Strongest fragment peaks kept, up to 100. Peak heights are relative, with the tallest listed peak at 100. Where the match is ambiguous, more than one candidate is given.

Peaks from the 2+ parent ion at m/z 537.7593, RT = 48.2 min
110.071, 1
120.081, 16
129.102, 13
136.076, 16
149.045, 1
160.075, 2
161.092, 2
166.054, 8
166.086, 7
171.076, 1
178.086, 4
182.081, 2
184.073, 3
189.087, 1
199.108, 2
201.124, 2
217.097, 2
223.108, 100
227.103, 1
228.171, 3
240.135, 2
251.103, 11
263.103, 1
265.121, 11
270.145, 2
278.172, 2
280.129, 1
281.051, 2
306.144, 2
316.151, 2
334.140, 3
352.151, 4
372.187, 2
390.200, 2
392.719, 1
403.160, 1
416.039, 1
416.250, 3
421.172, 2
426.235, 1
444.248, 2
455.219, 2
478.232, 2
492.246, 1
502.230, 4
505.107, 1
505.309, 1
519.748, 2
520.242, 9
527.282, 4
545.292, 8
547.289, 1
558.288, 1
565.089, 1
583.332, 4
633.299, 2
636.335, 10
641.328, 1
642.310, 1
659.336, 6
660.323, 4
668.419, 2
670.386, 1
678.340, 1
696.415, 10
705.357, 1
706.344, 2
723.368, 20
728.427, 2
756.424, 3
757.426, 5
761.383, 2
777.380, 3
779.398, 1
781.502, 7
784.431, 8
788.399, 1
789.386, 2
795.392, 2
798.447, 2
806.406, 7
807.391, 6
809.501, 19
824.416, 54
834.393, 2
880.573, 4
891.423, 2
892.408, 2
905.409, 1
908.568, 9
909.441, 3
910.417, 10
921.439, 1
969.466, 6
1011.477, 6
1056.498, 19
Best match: SYTSVKENF (99%)
Modified residues: none | Calculated monoisotopic mass: 1073.5029 Da | Explained intensity: 56% | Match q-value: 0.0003 | Source protein: Constitutive coactivator of peroxisome proliferator-activated receptor gamma (FAM120B, Q96EK7) | Location: 249-257
Marked peaks:
120.081	Imm-F
136.076	Imm-Y
161.092	TS-CO internal
166.086	y1
171.076	TS-H2O internal
189.087	TS internal
223.108	a2
228.171	VK internal
251.103	b2
263.103	y2-NH3
280.129	y2
334.140	b3-H2O
352.151	b3
372.187	KEN internal
416.250	TSVK internal
421.172	b4-H2O
444.248	SVKE internal
455.219	b8++
520.242	b5-H2O
636.335	y5
705.357	y6-H2O
706.344	y6-NH3
723.368	y6
777.380	b7-H2O
795.392	b7
806.406	y7-H2O
807.391	y7-NH3
824.416	y7
891.423	b8-H2O
892.408	b8-NH3
909.441	b8
969.466	y8-H2O

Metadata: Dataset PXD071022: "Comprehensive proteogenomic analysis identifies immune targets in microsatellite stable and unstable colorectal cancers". Source species: Homo sapiens. The sample: material: primary tumor tissue (colon); clinical group: colorectal adenocarcinoma; extract: HLA class I peptides (W6/32 immunoprecipitation). Prep note: protease digestion skipped. The instrument was Orbitrap Ascend.